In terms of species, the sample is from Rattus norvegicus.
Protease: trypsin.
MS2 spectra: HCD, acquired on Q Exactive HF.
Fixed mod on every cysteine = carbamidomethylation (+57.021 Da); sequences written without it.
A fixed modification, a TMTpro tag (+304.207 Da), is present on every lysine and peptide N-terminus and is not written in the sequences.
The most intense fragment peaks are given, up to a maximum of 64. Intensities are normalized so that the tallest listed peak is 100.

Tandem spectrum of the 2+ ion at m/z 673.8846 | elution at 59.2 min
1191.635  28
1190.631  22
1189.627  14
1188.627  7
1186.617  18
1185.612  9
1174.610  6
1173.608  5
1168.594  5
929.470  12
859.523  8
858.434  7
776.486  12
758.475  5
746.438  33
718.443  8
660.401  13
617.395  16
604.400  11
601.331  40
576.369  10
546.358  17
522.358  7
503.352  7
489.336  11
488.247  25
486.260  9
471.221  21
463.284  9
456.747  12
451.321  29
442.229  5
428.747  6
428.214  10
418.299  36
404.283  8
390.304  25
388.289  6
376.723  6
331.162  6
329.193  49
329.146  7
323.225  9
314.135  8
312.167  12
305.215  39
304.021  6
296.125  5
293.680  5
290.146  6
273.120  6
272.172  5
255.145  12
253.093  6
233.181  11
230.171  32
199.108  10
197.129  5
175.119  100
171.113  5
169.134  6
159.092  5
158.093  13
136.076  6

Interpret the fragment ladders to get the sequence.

The precursor m/z of 673.8846 at charge 2+ translates to a neutral mass of 1345.755 Da.

Starting from water plus a proton (19.018), the y series reads from the C-terminus:
y1 175.119: +156.101 = R
y2 290.146: +115.027 = D
y4 488.247: +198.101 = perhaps P + T (order unknown)
y5 601.331: +113.084 = L/I
y ion 858.434: +257.103 = perhaps A + W, or C(+57.02) + P, or E + Q (order unknown)
y ion 929.470: +71.036 = A
Step from the last y ion to MH+: 417.29 = L/I with the terminal +304.21

b series, reading in from the N-terminus, initial value a proton (1.007):
b1 418.299: +417.292 = L/I with the terminal +304.21
b2 489.336: +71.037 = A
b3 546.358: +57.022 = G
b4 617.395: +71.037 = A
b5 746.438: +129.043 = E
b6 859.523: +113.085 = L/I

These singly charged ions give only part of the sequence: LAGAEL{198.101}DR. L = Leu or Ile.

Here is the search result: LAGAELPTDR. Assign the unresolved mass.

The gap of 198.101 is PT, calculated 198.100.
Whole peptide: calculated 1345.753 Da, measured 1345.755.

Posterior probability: 99%
What each peak is:
175.119: y(1)
601.331: y(5)
305.215: tag ion
418.299: b(1)
746.438: b(5)
488.247: y(4)
390.304: a(1)
471.221: y(4)-NH3
546.358: b(3)
617.395: b(4)
158.093: y(1)-NH3
929.470: y(9)
489.336: b(2)
199.108: internal PT
718.443: a(5)
859.523: b(6)
314.135: internal PTD
329.146: internal AGAE
858.434: y(8)
273.120: y(2)-NH3
290.146: y(2)
171.113: internal PT-CO
296.125: internal PTD-H2O